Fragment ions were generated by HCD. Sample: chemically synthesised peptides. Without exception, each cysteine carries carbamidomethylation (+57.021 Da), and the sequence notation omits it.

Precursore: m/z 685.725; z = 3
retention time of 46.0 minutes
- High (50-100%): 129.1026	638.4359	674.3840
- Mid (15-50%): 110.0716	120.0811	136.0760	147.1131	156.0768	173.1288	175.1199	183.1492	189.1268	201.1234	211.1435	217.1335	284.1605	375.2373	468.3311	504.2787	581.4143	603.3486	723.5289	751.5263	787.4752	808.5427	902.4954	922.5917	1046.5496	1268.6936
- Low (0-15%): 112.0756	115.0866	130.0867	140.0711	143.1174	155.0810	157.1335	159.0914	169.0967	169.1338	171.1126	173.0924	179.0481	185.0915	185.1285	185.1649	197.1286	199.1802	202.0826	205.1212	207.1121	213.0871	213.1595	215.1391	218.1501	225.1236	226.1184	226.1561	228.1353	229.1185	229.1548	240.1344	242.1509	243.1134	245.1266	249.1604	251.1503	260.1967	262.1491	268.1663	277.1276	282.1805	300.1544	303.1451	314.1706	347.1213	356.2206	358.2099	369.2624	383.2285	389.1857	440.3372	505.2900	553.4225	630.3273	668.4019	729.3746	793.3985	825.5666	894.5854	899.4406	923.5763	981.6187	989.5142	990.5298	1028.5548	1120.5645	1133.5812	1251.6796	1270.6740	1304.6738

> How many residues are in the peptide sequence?
Residues: 20.

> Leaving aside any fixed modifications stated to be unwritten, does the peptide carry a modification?
Nope.

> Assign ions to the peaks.
y1 +R 175.1199
y2 +S 262.1491
y3 +L 375.2373
y4 +E 504.2787
y5 +V 603.3486
y6 +A 674.3840
y7 +I 787.4752
y8 +D 902.4954
y10 +GS 1046.5496
y11 +S 1133.5812
b3 +RVL 369.2624
b4 +V 468.3311
b5 +I 581.4143
b6 +G 638.4359
b7 +L 751.5263
b8 +G 808.5427
b9 +N 922.5917
b13 1268.6936
y2-NH3 245.1266
y3-NH3 358.2099
y15-NH3 2+ 729.3746
b2-NH3 2+ 120.0811
b4-NH3 2+ 226.1561
b13-NH3 1251.6796
a4 440.3372
a5 553.4225
a7 723.5289
a9 894.5854
IG-CO internal 143.1174
IA-CO internal 157.1335
IG internal 171.1126
LS-CO internal 173.1288
IA internal 185.1285
VL-CO internal 185.1649
LS internal 201.1234
NS internal 202.0826
VL internal 213.1595
GLG internal 228.1353
DI internal 229.1185
DIA internal 300.1544
SGSD internal 347.1213

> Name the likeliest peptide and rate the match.
RVLVIGLGNSGSDIAVELSR (very strong)

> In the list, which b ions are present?
b3, b4, b5, b6, b7, b8, b9 and b13.

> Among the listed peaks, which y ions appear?
y1, y2, y3, y4, y5, y6, y7, y8, y10 and y11.

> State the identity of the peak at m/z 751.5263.
The ion b7 gives the peak at m/z 751.5263; it corresponds to the first 7 residues (RVLVIGL), charge 1+.